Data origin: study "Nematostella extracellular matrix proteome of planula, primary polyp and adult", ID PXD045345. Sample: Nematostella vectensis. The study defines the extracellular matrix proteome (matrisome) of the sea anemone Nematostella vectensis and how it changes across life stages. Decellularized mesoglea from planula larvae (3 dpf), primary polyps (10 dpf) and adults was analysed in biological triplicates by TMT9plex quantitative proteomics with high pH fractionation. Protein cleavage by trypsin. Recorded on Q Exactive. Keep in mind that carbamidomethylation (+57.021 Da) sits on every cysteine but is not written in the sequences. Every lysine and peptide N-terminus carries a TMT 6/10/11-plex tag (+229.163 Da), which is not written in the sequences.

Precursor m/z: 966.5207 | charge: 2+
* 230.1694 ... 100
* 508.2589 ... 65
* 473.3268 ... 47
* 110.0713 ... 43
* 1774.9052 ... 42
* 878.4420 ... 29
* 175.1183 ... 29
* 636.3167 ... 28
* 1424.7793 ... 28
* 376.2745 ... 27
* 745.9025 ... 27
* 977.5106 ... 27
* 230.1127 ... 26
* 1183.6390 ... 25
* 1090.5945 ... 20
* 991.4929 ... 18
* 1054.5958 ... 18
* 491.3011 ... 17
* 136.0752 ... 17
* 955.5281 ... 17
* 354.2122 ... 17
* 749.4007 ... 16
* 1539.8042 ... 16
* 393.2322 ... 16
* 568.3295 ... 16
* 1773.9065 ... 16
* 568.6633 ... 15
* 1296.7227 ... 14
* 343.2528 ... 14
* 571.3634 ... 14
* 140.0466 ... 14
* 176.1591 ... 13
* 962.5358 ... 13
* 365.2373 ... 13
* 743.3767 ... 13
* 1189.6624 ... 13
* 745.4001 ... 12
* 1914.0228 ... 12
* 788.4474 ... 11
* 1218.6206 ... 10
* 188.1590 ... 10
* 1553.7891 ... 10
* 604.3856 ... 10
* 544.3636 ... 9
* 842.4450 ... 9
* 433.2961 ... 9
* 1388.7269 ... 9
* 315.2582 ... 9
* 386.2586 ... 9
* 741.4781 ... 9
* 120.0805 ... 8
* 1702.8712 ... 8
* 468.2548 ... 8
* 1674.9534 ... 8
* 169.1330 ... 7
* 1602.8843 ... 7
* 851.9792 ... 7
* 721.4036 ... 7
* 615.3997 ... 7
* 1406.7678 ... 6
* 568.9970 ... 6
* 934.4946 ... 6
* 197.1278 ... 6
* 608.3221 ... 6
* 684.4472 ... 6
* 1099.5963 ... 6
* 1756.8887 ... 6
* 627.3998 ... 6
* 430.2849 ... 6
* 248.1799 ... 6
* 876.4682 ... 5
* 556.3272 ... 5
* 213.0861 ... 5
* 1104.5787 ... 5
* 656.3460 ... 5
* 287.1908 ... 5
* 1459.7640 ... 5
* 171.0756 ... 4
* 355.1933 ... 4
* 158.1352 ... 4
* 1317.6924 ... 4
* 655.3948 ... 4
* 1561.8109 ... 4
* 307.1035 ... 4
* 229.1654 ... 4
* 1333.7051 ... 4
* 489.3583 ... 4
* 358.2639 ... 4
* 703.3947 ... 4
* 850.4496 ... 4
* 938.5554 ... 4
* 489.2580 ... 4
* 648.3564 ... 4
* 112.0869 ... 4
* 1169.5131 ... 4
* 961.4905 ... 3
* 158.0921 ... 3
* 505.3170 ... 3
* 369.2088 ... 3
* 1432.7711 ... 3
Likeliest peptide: YDQIEVLVSGNNPVR
Estimated confidence: 0.99
Mods: only the fixed ones; Monoisotopic mass: 1931.0315 Da; Precursor error: -2.4 ppm; Bonds covered: 12 of 14; Protein: RNA helicase (NEMVEDRAFT_v1g782, A7T8H9); Taxon: Nematostella vectensis; Order taken from the database: P13-V14
Fragment assignments: 112.0869 Imm-R-NH3; 136.0752 Imm-Y; 158.0921 y1-NH3; 175.1183 y1; 230.1694 tag ion; 354.2122 y3-NH3; 365.2373 a1; 393.2322 b1; 468.2548 y4-NH3; 508.2589 b2; 608.3221 a3; 636.3167 b3; 656.3460 y6; 721.4036 a4; 743.3767 y7; 749.4007 b4; 842.4450 y8; 850.4496 a5; 878.4420 b5; 955.5281 y9; 977.5106 b6; 1054.5958 y10; 1090.5945 b7; 1183.6390 y11; 1189.6624 b8; 1296.7227 y12; 1333.7051 b10; 1406.7678 y13-H2O; 1424.7793 y13; 1539.8042 y14; 1561.8109 b12